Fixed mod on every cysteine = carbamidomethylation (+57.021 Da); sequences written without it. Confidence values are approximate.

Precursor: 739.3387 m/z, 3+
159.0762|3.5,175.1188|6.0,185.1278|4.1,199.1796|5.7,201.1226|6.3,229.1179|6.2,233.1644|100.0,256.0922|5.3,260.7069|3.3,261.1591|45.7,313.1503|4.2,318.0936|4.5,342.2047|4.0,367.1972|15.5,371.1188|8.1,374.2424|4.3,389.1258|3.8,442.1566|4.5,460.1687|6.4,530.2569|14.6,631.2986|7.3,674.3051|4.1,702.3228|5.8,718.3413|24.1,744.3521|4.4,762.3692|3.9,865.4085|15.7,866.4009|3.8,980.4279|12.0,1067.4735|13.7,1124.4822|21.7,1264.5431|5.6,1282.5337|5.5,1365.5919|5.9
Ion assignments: 367.20: y3, 530.26: y4, 631.30: y5, 718.34: y6, 865.41: y7, 980.43: y8, 1067.47: y9, 1124.48: y10, 1282.53: y12, 261.16: b2, 374.24: b3, 762.37: b7, 1264.54: y12-H2O, 1365.59: y13-H2O, 744.35: b7-H2O, 233.16: a2, 159.08: internal SA, 201.12: internal ID-CO, 229.12: internal ID, 318.09: internal DDS, 389.13: internal DDSA
Peptide: FLIDDSAATGTGSDFSTYGYK
Probability correct: 99%
Also possible: none close
Mods: none; Formula: C99H142N22O36; Monoisotopic mass: 2214.9957 Da; Error: -0.6 ppm; Explained intensity: 83%; Bonds covered: 12 of 20; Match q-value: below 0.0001; Source protein: Aminopeptidase (TRIADDRAFT_36517, B3S7T8); Residues: 480-500; Observed mass: 2214.994 Da

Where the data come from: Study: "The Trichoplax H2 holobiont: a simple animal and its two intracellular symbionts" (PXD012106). Source organism: Trichoplax sp. H2. Recorded for this sample: material: whole animals. The protein sample was treated with trypsin for digestion. The spectra come from Q Exactive, and fragmentation was by HCD.